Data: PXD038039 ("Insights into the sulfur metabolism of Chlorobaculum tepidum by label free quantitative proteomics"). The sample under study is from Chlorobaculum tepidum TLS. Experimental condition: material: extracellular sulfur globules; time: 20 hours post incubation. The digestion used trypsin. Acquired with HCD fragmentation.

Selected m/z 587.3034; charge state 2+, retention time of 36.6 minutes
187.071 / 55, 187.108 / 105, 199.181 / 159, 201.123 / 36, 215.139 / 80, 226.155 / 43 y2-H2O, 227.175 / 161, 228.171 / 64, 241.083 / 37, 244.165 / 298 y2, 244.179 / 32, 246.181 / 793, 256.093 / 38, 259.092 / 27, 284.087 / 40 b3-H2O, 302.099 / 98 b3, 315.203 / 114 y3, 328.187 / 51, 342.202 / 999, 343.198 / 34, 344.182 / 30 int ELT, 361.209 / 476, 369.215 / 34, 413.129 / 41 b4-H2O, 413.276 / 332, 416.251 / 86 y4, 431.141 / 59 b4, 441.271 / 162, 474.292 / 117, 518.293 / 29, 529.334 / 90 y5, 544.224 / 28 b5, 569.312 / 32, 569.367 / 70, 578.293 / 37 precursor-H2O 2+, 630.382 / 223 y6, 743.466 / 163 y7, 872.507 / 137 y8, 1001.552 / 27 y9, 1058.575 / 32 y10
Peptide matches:
#1 N[+0.9840]GEELTLTAPK | 0.99
Modified residues: deamidation on N1 | Calculated monoisotopic mass: 1172.5925 Da | Precursor error: -0.2 ppm | Bonds covered: 9 of 10 | Neutral mass: 1172.592 Da